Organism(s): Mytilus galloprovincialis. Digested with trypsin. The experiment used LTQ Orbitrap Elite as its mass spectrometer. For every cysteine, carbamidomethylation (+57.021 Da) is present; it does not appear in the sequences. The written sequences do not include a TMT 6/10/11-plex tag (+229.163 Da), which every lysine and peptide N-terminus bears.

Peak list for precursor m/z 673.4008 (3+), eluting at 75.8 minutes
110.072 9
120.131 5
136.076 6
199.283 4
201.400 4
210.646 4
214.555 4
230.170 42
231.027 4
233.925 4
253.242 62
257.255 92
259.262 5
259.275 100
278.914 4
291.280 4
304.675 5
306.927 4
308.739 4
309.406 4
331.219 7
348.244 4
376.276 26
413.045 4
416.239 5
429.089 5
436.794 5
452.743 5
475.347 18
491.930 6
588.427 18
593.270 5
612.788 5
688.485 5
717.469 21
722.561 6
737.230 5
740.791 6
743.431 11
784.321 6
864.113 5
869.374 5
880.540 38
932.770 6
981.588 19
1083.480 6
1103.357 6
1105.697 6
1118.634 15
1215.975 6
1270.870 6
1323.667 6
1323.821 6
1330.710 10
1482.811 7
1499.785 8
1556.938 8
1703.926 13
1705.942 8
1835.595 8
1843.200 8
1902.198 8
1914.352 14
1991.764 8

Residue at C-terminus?
K, lysine.

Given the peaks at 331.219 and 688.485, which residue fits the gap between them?
The gap amounts to 357.266; the matching residue is lysine (K) with a TMT 6/10/11-plex tag at residue mass 357.258.

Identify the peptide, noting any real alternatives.
TKPDHTYEIVK
Match probability: 99%
Lower-ranked matches: none in contention

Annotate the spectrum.
H immonium = 110.07 | Y immonium = 136.08 | whole tag = 230.17 | b1 = 331.22 | y1 = 376.28 | y2 = 475.35 | y3 = 588.43 | b2 = 688.49 | y4 = 717.47 | y5 = 880.54 | y6 = 981.59 | y7 = 1118.63 | y9 = 1330.71

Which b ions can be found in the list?
b1 and b2.

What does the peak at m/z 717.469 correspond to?
It is y4 at m/z 717.469: the last 4 residues (EIVK), charge 1+.